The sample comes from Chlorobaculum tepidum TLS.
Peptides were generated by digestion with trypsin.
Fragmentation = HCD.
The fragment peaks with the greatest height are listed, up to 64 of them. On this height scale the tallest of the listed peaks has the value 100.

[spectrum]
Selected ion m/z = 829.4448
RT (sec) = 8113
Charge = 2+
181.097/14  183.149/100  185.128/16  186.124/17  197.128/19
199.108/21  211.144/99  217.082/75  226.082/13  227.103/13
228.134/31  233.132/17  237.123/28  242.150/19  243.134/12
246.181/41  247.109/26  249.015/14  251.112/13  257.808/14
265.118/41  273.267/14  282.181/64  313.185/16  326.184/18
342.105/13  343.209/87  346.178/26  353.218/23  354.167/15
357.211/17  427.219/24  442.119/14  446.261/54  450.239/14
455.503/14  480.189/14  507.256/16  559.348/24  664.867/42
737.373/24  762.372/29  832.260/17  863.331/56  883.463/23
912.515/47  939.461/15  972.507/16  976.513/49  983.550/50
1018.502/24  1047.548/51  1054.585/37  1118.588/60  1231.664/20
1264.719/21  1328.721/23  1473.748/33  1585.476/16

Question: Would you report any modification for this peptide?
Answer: Yes. What should be reported: oxidation on M9.

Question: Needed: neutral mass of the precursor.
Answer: 1656.875 Da; that is (m/z − 1.00728) times 2.

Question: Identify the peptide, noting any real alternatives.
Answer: TDLPLAAGM[Oxidation]NVIAEVK
Estimated confidence: secure

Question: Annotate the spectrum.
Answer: 217.082 (b2), 282.181 (internal-PLA), 1118.588 (y11), 446.261 (y4), 1047.548 (y10), 983.550 (y10-CH4SO), 976.513 (y9), 912.515 (y9-CH4SO), 664.867 (y13²⁺), 246.181 (y2), 1054.585 (y11-CH4SO), 427.219 (b4), 559.348 (y5), 353.218 (internal-PLAA), 1328.721 (y13), 1264.719 (y13-CH4SO), 1231.664 (y12), 357.211 (y3-H2O), 313.185 (internal-LAAG)